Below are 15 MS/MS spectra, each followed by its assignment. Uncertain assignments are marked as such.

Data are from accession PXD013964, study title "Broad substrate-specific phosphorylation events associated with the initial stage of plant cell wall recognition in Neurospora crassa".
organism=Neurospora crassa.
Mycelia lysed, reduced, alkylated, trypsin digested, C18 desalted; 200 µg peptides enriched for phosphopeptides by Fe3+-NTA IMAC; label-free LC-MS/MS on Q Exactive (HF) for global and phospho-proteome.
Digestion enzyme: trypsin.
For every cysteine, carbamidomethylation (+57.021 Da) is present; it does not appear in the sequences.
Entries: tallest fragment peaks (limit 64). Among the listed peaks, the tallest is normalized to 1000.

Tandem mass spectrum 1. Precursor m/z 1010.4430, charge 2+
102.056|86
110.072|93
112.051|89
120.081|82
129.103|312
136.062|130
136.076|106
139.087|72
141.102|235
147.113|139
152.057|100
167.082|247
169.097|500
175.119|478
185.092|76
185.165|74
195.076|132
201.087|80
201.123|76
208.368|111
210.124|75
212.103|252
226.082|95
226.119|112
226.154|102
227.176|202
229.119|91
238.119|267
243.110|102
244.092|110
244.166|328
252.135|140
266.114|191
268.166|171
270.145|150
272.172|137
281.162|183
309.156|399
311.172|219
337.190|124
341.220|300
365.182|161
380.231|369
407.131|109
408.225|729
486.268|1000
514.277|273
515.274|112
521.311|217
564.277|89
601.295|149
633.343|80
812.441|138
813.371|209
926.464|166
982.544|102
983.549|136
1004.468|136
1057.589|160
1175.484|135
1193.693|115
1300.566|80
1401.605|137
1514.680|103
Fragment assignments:
175.119 y_1
238.119 b_3-98
268.166 PAV internal
309.156 b_4-98
407.131 b_4
408.225 b_5-98
486.268 y_4
521.311 b_6-98
601.295 y_5
813.371 y_7
926.464 y_8
1300.566 y_12
1401.605 y_13
1514.680 y_14
Proposed sequence: AS[+79.9663]PAVITGSDDLPDDPVDR
Est. probability: 0.90
PTMs: phosphorylation on S2; Organism: Neurospora crassa

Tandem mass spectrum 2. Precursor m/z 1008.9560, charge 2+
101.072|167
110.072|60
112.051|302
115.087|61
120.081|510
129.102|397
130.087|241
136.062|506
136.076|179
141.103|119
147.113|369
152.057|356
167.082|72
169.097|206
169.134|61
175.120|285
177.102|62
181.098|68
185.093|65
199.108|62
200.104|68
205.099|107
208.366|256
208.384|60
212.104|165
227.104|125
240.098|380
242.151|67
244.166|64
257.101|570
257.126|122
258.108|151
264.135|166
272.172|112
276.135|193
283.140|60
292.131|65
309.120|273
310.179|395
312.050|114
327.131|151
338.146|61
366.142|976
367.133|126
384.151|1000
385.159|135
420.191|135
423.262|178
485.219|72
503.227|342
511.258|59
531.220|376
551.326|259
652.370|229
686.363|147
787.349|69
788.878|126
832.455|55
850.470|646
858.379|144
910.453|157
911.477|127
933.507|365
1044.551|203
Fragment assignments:
101.072 imm. Q
120.081 imm. F
129.102 y_1-18
130.087 y_1-17
136.076 imm. Y
147.113 y_1
177.102 GF-28 internal
181.098 PT-18 internal
199.108 PT internal
200.104 QA internal
205.099 GF internal
212.104 a_2
240.098 b_2
242.151 GAL internal
257.126 QQ internal
276.135 FQ internal
292.131 SGF internal
309.120 b_3-18
310.179 y_2
327.131 b_3
366.142 b_4-18
384.151 b_4
420.191 QSGF internal
423.262 y_3
503.227 a_5
531.220 b_5
551.326 y_5
652.370 y_6
787.349 b_7
832.455 y_8-18
850.470 y_8
858.379 b_8
933.507 y_9-98
Proposed sequence: [-17.0265]-QQSGFQQAQT[+79.9663]PTTGALYK
Est. probability: 0.99
PTMs: cyclisation to pyroglutamate on the N-terminus and phosphorylation on T10; Organism: Neurospora crassa

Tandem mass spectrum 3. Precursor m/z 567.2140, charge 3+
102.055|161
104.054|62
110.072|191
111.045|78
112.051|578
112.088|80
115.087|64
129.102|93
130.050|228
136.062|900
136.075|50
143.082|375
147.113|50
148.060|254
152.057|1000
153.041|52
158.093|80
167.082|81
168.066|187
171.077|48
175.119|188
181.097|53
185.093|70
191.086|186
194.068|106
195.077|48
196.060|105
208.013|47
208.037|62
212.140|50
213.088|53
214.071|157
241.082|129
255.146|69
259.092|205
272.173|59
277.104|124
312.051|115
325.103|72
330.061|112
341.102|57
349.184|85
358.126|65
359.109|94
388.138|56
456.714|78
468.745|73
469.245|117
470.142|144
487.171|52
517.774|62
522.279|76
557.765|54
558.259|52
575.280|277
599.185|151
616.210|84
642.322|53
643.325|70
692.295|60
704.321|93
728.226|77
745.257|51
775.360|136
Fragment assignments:
102.055 imm. E
104.054 imm. M
110.072 imm. H
112.088 imm. R-17
158.093 y_1-17
175.119 y_1
191.086 a_2
349.184 y_3
456.714 y_8^2
558.259 y_5-17
575.280 y_5
692.295 y_13-98^2
704.321 y_6
775.360 y_7
Proposed sequence: SMT[+79.9663]TGDDHAEPESSR
Est. probability: 0.50
Not ruled out: SMTT[+79.9663]GDDHAEPESSR (0.40); S[+79.9663]MTTGDDHAEPESSR (0.05)
Same sequence; the site is what is uncertain.
Organism: Neurospora crassa

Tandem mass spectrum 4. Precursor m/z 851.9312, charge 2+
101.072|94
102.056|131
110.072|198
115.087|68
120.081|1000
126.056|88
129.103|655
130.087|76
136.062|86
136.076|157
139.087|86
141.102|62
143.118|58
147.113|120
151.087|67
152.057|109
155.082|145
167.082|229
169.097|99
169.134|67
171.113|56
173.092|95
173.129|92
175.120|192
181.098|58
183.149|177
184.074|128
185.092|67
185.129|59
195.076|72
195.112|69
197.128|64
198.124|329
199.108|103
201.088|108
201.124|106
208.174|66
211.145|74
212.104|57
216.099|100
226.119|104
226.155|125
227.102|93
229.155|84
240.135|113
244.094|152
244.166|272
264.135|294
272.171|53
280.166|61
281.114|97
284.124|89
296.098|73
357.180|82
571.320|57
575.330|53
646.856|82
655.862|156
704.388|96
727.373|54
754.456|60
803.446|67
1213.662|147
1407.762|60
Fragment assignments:
110.072 imm. H
129.103 y_1-18
130.087 y_1-17
136.076 imm. Y
147.113 y_1
198.124 b_2-98
226.155 y_2-18
244.166 y_2
296.098 b_2
646.856 y_12-18^2
655.862 y_12^2
704.388 y_13^2
727.373 y_7
1213.662 y_11
1407.762 y_13
Proposed sequence: KS[+79.9663]PPPILYHTSGTPK
Est. probability: 0.90
PTMs: phosphorylation on S2; Organism: Neurospora crassa

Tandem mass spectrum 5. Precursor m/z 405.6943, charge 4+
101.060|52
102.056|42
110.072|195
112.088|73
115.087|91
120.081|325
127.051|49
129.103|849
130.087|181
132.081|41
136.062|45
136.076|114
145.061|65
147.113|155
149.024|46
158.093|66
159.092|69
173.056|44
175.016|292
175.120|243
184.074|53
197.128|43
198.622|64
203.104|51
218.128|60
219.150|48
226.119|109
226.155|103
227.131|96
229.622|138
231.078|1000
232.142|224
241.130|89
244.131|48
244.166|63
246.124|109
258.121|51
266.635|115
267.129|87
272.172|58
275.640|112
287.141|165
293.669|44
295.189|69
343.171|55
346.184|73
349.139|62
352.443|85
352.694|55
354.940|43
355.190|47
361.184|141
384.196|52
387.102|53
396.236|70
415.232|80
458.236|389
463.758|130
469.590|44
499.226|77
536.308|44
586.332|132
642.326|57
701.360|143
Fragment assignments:
102.056 imm. E
112.088 imm. R-17
145.061 a_2
158.093 y_1-17
173.056 b_2
175.120 y_1
229.622 y_4^2
232.142 y_2
293.669 y_5^2
343.171 y_3-18
361.184 y_3
415.232 y_7^2
458.236 y_4
463.758 y_8^2
499.226 b_5-98
586.332 y_5
701.360 y_6
Proposed sequence: DGTRS[+79.9663]PPKDKPEGR
Est. probability: 0.85
Not ruled out: DGT[+79.9663]RSPPKDKPEGR (0.15)
Same sequence; the site is what is uncertain.
PTMs: phosphorylation on S5; Organism: Neurospora crassa

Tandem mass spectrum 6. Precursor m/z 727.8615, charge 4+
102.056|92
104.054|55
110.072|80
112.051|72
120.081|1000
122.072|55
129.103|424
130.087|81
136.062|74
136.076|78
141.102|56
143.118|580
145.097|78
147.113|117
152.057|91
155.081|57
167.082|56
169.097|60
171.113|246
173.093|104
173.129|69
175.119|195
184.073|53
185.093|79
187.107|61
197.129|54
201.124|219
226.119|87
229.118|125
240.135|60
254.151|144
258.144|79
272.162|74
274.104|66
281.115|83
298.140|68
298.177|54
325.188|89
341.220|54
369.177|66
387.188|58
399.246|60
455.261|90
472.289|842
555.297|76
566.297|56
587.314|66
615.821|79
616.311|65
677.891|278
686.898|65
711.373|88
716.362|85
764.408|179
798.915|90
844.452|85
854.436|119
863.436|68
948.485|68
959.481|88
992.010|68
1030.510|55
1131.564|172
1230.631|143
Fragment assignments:
102.056 imm. E
143.118 a_2
145.097 TA-28 internal
155.081 TA-18 internal
167.082 PS-18 internal
169.097 VS-18 internal
171.113 b_2
173.093 TA internal
173.129 SL-28 internal
175.119 y_1
185.093 PS internal
187.107 VS internal
201.124 SL internal
240.135 KE-18 internal
254.151 b_3-18
258.144 KE internal
272.162 b_3
274.104 ADS internal
298.177 PSI internal
325.188 b_4-18
387.188 ADSL internal
455.261 y_4-17
472.289 y_4
587.314 y_5
615.821 y_11^2
711.373 b_8-18
716.362 y_6
764.408 y_14^2
798.915 y_15-98^2
844.452 y_7
863.436 y_16-98^2
948.485 y_18-98^2
959.481 y_8
992.010 y_19-98^2
1030.510 y_9
1131.564 y_10
1230.631 y_11
Proposed sequence: GLTAADSLVSGLES[+79.9663]PSIVTADKEDPLSR
Est. probability: 0.99
PTMs: phosphorylation on S14; Organism: Neurospora crassa

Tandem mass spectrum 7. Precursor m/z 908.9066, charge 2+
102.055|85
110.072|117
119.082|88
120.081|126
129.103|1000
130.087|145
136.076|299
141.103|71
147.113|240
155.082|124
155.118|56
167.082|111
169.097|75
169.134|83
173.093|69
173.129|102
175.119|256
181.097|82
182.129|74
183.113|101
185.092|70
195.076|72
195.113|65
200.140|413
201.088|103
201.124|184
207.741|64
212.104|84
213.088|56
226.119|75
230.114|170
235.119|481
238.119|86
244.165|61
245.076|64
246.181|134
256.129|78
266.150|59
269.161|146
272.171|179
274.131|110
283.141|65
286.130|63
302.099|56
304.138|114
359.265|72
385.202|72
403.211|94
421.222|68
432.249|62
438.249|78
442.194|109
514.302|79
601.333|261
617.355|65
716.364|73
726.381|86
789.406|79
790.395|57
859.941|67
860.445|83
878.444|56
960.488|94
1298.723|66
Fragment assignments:
102.055 imm. E
120.081 imm. F
129.103 y_1-18
130.087 y_1-17
147.113 y_1
182.129 b_2-18
183.113 b_2-17
200.140 b_2
246.181 y_2
269.161 b_3-98
359.265 y_3
617.355 y_5
789.406 y_7
Proposed sequence: AKS[+79.9663]VNGDFEGDEELVK
Est. probability: 0.90
PTMs: phosphorylation on S3; Organism: Neurospora crassa

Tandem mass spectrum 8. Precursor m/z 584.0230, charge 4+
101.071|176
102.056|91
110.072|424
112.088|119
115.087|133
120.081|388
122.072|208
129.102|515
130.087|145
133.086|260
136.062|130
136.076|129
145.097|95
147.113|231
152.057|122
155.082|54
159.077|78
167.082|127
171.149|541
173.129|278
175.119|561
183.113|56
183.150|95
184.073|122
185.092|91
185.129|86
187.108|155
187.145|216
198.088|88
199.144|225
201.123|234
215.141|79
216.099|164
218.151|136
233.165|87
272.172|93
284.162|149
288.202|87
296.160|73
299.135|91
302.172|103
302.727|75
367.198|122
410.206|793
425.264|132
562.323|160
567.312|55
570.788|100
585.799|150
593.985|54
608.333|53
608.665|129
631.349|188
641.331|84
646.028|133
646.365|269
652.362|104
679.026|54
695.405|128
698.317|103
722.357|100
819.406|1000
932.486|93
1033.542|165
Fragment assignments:
101.071 imm. Q
110.072 imm. H
112.088 imm. R-17
155.082 b_2-98
175.119 y_1
198.088 GTG-18 internal
216.099 GTG internal
284.162 TVT-18 internal
288.202 y_2
302.172 TVT internal
410.206 y_6^2
425.264 y_3
562.323 y_4
608.333 y_10-18^2
722.357 y_5
819.406 y_6
932.486 y_7
1033.542 y_8
Proposed sequence: AT[+79.9663]TGTGTGSASQTVTIPCHHIR
Est. probability: 0.20
Not ruled out: ATTGTGTGSASQT[+79.9663]VTIPCHHIR (0.20); ATTGTGTGS[+79.9663]ASQTVTIPCHHIR (0.10); ATTGTGTGSAS[+79.9663]QTVTIPCHHIR (0.10)
Same sequence; the site is what is uncertain.

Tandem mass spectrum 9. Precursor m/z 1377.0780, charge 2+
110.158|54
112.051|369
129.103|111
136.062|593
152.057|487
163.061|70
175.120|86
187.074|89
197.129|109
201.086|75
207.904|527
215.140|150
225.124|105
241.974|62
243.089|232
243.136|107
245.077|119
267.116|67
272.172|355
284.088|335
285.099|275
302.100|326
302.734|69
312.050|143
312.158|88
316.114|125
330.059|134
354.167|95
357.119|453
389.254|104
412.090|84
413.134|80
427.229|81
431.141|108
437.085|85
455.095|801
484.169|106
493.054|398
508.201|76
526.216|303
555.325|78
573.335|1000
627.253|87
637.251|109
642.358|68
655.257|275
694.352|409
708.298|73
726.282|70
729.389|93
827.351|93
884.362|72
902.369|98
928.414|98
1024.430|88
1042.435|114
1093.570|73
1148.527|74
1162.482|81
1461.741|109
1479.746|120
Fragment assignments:
129.103 y_1-18
215.140 a_2
225.124 b_2-18
243.136 b_2
284.088 EGD-18 internal
302.100 EGD internal
312.158 PVD internal
316.114 DEA internal
354.167 b_3-18
389.254 y_3
427.229 PSNK internal
431.141 EGDE internal
526.216 b_5-18
555.325 y_5-18
573.335 y_5
642.358 y_6-98
655.257 b_6-18
726.282 b_7-18
729.389 y_7-98
827.351 y_7
884.362 b_9-18
902.369 b_9
928.414 y_8
1042.435 b_11-18
Proposed sequence: ELEGDEAGTGTPVDTSS[+79.9663]VTSS[+79.9663]PSNKK
Est. probability: 0.30
Not ruled out: ELEGDEAGTGTPVDT[+79.9663]SSVTSS[+79.9663]PSNKK (0.25); ELEGDEAGTGTPVDTS[+79.9663]SVTSS[+79.9663]PSNKK (0.20); ELEGDEAGTGT[+79.9663]PVDTSSVTSS[+79.9663]PSNKK (0.05)
Same sequence; the site is what is uncertain.

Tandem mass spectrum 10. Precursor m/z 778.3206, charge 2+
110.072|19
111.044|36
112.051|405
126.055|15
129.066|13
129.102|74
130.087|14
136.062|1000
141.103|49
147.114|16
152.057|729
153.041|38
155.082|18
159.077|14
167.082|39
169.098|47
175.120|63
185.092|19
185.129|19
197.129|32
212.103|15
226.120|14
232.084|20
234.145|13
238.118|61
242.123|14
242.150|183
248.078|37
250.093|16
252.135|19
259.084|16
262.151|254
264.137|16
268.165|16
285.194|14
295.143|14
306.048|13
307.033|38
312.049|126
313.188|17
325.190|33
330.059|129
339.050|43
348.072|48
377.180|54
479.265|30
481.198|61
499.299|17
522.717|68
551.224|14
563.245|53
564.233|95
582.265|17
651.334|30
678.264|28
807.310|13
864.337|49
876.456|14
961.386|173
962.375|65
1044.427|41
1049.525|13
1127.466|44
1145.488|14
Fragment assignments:
129.066 b_2
175.120 y_1
242.150 b_3
262.151 y_2
285.194 a_4
313.188 b_4
377.180 y_3
481.198 y_9^2
522.717 y_10-98^2
563.245 y_5
678.264 y_6
807.310 y_7
864.337 y_8
961.386 y_9
1044.427 y_10-98
1145.488 y_11-98
Proposed sequence: GALATT[+79.9663]PGEDADDSR
Est. probability: 0.95
PTMs: phosphorylation on T6; Organism: Neurospora crassa

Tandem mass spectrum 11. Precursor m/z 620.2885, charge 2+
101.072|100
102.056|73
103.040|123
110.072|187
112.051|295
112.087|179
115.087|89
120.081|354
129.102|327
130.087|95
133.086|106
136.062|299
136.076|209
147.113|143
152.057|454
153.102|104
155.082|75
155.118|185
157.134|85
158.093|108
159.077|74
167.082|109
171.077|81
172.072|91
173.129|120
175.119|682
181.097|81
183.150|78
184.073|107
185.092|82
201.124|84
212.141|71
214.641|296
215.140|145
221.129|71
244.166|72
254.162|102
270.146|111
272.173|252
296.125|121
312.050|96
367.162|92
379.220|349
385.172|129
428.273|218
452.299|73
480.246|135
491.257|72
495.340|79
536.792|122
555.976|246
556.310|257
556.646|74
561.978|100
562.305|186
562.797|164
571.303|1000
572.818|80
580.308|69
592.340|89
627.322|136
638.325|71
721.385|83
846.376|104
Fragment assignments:
112.087 imm. R-17
158.093 y_1-17
175.119 y_1
254.162 y_2-18
270.146 b_3-98
272.173 y_2
379.220 y_6^2
385.172 b_4-98
428.273 y_3
480.246 y_8^2
536.792 y_9^2
571.303 prec-98^2
627.322 y_5-17
Proposed sequence: S[+79.9663]LSDLTDRPR
Est. probability: 0.85
Not ruled out: SLS[+79.9663]DLTDRPR (0.10)
Same sequence; the site is what is uncertain.
PTMs: phosphorylation on S1; Organism: Neurospora crassa

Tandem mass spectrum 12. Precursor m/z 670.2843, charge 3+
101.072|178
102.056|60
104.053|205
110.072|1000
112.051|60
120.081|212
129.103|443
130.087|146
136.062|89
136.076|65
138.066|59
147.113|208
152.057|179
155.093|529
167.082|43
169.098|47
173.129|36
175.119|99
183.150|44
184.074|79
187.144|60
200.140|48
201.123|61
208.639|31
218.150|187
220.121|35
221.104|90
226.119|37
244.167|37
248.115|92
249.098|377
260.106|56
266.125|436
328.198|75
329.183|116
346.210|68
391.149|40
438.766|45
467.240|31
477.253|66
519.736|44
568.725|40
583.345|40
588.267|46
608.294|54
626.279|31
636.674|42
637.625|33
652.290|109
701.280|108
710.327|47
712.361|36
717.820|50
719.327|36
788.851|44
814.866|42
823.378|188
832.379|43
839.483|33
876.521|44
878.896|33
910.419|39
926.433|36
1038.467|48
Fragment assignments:
101.072 imm. Q
102.056 imm. E
104.053 imm. M
110.072 imm. H
129.103 y_1-18
130.087 y_1-17
147.113 y_1
200.140 y_2-18
201.123 y_2-17
218.150 y_2
226.119 QP internal
248.115 b_2-18
249.098 b_2-17
260.106 QM internal
266.125 b_2
328.198 y_3-18
329.183 y_3-17
346.210 y_3
391.149 QMM internal
477.253 y_4
588.267 b_11-98^2
608.294 y_5
637.625 prec-98^3
652.290 b_12-98^2
701.280 b_12^2
717.820 b_13-98^2
719.327 y_6-17
823.378 y_15-98^2
Proposed sequence: HQPS[+79.9663]RGSNEAEQMMQAK
Est. probability: 0.45
Not ruled out: HQPSRGS[+79.9663]NEAEQMMQAK (0.45)
Same sequence; the site is what is uncertain.
Organism: Neurospora crassa

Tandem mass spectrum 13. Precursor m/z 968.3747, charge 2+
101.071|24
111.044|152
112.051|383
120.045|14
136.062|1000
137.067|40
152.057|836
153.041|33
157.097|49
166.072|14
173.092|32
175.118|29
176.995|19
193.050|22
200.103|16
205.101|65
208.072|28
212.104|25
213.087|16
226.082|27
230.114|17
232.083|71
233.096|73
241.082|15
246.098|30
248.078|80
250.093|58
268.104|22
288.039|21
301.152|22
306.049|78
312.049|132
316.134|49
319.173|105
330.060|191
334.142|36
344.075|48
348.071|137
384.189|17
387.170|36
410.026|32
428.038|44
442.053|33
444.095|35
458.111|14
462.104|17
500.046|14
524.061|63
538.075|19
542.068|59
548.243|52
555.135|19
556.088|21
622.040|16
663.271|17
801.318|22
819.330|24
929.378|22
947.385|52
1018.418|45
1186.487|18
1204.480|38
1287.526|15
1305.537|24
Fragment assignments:
101.071 imm. Q
175.118 y_1
205.101 a_2
233.096 b_2
316.134 b_3-18
319.173 y_3
334.142 b_3
387.170 b_4-18
548.243 y_5
663.271 y_6
819.330 y_8-98
947.385 y_10-98
1018.418 y_11-98
1204.480 y_13-98
1305.537 y_14-98
Proposed sequence: TMTAQTGEAGAS[+79.9663]SDNDGSR
Est. probability: 0.50
Not ruled out: TMTAQTGEAGASS[+79.9663]DNDGSR (0.40)
Same sequence; the site is what is uncertain.
Organism: Neurospora crassa

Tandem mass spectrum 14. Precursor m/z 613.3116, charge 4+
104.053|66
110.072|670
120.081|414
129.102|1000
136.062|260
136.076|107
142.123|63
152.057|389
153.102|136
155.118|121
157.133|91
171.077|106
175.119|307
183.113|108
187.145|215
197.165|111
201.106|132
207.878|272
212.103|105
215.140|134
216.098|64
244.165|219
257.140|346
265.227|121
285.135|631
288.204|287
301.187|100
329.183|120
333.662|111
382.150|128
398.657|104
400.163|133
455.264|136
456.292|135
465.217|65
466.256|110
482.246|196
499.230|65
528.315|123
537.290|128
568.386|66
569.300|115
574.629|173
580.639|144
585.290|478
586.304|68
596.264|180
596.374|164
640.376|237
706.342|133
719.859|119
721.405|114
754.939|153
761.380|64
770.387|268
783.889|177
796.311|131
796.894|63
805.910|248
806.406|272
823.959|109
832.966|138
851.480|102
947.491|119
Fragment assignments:
104.053 imm. M
136.076 imm. Y
175.119 y_1
187.145 a_2
215.140 b_2
244.165 a_3
456.292 y_4
640.376 y_6
754.939 y_14^2
832.966 y_16-98^2
947.491 y_17^2
Proposed sequence: LTGTSPMSS[+79.9663]PIRPGYGKPSPLAR
Est. probability: 0.65
Not ruled out: LTGTSPMS[+79.9663]SPIRPGYGKPSPLAR (0.15); LTGTS[+79.9663]PMSSPIRPGYGKPSPLAR (0.05)
Same sequence; the site is what is uncertain.
Organism: Neurospora crassa

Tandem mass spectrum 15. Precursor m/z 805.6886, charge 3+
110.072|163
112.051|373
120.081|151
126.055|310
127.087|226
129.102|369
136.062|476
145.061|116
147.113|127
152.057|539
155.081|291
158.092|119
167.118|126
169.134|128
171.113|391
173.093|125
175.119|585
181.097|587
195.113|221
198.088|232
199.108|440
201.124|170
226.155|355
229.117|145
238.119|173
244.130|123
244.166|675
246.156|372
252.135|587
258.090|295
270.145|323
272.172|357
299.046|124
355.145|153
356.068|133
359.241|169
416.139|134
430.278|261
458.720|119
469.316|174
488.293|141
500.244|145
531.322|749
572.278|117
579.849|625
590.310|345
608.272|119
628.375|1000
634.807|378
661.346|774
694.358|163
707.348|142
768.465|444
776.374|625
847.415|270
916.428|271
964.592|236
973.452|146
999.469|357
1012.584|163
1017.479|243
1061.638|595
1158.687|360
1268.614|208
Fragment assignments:
145.061 b_2
158.092 y_1-17
175.119 y_1
198.088 b_3-18
246.156 y_2
252.135 PTA-18 internal
270.145 PTA internal
359.241 y_3
416.139 NGED internal
430.278 y_4
458.720 y_9-98^2
590.310 y_5
661.346 y_6
776.374 y_7
847.415 y_8
916.428 y_9-98
1017.479 y_10-98
Proposed sequence: GSANGEDISTVPTATS[+79.9663]ADACALAR
Est. probability: 0.85
PTMs: phosphorylation on S16; Organism: Neurospora crassa